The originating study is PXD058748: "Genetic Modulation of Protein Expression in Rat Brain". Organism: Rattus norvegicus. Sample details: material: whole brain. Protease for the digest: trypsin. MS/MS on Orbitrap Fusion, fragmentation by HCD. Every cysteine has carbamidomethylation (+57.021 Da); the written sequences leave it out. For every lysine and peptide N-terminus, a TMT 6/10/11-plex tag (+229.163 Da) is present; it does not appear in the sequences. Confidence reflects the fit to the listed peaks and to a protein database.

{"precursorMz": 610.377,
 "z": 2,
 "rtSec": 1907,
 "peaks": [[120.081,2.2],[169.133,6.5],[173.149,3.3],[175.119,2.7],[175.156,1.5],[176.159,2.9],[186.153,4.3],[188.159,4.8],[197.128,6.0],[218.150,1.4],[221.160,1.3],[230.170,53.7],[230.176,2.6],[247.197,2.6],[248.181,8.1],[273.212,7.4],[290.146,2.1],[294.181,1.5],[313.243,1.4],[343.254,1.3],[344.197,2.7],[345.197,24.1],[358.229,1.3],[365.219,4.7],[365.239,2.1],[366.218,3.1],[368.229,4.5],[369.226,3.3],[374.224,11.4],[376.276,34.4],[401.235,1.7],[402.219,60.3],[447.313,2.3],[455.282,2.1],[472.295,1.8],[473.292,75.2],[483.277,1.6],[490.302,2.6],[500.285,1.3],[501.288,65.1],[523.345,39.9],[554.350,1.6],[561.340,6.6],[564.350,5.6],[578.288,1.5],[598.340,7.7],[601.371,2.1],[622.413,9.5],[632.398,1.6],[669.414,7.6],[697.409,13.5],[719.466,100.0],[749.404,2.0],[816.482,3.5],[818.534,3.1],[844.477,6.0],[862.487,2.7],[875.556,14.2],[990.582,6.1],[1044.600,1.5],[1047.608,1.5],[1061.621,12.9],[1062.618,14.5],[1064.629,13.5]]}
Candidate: DGVPVFK (confidence 0.99)
Modified residues: only the fixed ones
Chemical formula: C52[13C]8H96N10[15N]2O14
Calculated mass: 1218.7378 Da
Cleavages seen: 6 of 6
Order not shown by the fragments: none
Fragment matches: {"y1": 376.276, "y2": 523.345, "y3": 622.413, "y4": 719.466, "y5": 818.534, "y6": 875.556, "b1": 345.197, "b2": 402.219, "b3": 501.288, "b4": 598.340, "b5": 697.409, "b6": 844.477, "b3-H2O": 483.277, "a2": 374.224, "a3": 473.292, "a5": 669.414, "a6": 816.482, "prec-H2O 2+": 601.371, "internal VP-CO": 169.133, "internal VP": 197.128, "internal PVF": 344.197, "immonium F": 120.081, "intact tag": 230.170}